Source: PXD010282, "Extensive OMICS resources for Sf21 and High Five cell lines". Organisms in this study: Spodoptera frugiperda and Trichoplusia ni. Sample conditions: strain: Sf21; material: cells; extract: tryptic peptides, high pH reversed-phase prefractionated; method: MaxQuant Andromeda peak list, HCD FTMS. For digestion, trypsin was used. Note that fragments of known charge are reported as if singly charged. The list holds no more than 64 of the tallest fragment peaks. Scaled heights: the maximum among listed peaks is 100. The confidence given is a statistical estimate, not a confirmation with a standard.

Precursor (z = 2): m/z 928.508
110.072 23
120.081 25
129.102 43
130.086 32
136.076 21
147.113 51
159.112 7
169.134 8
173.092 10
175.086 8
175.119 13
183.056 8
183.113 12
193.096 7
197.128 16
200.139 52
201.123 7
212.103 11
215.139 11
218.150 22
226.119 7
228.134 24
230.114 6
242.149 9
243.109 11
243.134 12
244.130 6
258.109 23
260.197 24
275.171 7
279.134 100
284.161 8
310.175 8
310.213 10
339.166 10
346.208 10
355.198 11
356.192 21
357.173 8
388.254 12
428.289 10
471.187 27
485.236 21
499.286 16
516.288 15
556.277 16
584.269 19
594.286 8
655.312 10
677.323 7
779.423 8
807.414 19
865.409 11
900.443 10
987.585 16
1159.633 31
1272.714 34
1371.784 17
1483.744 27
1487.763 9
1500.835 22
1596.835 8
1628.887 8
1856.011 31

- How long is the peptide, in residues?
  The peptide is 16 residues long.

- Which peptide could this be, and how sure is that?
  NLQEVLGDDRLTEILK (secure)

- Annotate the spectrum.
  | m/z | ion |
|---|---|
| 129.102 | y_1-H2O |
| 130.086 | y_1-NH3 |
| 147.113 | y_1 |
| 200.139 | a_2 |
| 228.134 | b_2 |
| 260.197 | y_2 |
| 339.166 | b_3-NH3 |
| 356.192 | b_3 |
| 485.236 | b_4 |
| 987.585 | y_8 |
| 1159.633 | y_10 |
| 1272.714 | y_11 |
| 1371.784 | y_12 |
| 1483.744 | b_13 |
| 1500.835 | y_13 |
| 1596.835 | b_14 |
| 1628.887 | y_14 |
| 1856.011 | precursor |

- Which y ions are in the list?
  y1, y2, y8, y10, y11, y12, y13 and y14.